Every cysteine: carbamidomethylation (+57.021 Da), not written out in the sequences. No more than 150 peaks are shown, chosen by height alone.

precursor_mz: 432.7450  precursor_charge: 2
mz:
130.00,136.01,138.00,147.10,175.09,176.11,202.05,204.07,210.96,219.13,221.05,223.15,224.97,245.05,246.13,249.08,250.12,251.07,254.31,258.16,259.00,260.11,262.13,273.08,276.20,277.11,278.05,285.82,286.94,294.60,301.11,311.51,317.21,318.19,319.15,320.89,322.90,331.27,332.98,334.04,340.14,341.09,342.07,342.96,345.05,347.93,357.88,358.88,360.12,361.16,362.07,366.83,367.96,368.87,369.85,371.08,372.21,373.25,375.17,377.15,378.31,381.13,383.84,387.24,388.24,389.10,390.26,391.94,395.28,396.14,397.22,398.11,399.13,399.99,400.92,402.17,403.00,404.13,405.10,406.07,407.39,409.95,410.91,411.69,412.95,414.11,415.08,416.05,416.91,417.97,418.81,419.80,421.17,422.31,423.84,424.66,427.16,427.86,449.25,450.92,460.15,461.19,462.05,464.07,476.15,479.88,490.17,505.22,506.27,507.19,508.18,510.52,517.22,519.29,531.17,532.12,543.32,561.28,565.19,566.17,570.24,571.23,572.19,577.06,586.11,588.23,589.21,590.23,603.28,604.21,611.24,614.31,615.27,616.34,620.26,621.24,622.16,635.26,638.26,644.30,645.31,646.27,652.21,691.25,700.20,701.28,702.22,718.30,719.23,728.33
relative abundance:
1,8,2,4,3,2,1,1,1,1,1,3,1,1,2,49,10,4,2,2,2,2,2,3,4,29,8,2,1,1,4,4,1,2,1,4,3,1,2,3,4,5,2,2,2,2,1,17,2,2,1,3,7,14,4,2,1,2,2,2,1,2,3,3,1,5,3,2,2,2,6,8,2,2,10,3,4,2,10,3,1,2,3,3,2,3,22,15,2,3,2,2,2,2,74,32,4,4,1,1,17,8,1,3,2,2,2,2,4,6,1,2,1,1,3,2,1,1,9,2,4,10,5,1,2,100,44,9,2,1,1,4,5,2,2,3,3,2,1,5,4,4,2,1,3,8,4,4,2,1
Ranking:
1. YLQAIEK, probability 0.99
Mods: none; Chemical formula: C40H65N9O12; Calculated monoisotopic mass: 863.4753 Da; Explained intensity: 39%; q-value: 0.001; Protein's organism: Escherichia coli; Neutral mass: 863.475 Da
Assigned peaks: 147.10 y1; 249.08 a2; 277.11 b2; 377.15 a3; 389.10 y3; 405.10 b3; 406.07 b3 13C; 423.84 parent-H2O(2+); 460.15 y4; 476.15 b4; 570.24 y5-H2O; 571.23 b5-H2O or y5-NH3; 588.23 y5; 718.30 b6; 719.23 b6 13C

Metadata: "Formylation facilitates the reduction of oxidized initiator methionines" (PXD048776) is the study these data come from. Species: Escherichia coli. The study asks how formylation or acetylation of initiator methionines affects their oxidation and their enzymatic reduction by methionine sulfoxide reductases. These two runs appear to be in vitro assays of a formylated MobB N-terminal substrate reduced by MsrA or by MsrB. Conditions of this sample: method: C18 nanoLC, Orbitrap Fusion Lumos, positive mode, DDA CID. Digestion enzyme: trypsin. Method used for fragmentation: CID. Fragment tolerance: 0.5 m/z.